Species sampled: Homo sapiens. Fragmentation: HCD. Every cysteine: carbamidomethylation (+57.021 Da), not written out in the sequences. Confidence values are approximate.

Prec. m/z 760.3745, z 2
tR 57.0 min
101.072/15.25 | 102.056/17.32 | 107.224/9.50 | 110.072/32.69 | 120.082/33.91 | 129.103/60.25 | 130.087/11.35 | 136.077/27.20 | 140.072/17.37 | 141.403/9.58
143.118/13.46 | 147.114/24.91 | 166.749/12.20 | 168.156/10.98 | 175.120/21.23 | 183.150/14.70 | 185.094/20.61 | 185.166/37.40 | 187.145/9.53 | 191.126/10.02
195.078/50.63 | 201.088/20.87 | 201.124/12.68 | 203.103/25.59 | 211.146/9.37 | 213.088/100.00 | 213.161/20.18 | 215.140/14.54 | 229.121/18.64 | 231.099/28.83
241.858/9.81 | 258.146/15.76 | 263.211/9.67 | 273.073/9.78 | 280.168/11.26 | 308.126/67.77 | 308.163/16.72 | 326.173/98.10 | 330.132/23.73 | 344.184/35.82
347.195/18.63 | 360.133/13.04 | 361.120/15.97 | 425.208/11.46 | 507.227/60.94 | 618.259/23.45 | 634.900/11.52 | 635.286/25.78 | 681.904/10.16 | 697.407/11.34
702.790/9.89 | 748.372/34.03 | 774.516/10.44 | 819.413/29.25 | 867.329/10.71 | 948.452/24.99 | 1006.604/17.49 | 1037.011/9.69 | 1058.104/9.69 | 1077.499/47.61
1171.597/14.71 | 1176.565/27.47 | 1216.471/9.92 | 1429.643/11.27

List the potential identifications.
ETLVEEAIQCAEK
Conf.: 99%

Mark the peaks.
101.072 immonium Q, 102.056 a1, 129.103 y1-H2O, 130.087 y1-NH3, 147.114 y1, 185.166 int. LV-CO, 187.145 int. TL-CO, 201.088 int. EA, 201.124 int. VE-CO, 203.103 a2, 213.088 b2-H2O, 213.161 int. LV, 215.140 int. TL, 229.121 int. VE, 231.099 b2, 258.146 y2-H2O, 326.173 b3-H2O, 330.132 int. EEA, 344.184 b3, 347.195 y3, 360.133 int. QCA, 361.120 int. CAE, 507.227 y4, 618.259 y5-NH3, 635.286 y5, 748.372 y6, 819.413 y7, 948.452 y8, 1077.499 y9, 1176.565 y10

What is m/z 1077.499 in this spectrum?
Identity of m/z 1077.499: y9 - the last 9 residues (EEAIQCAEK), charge 1+.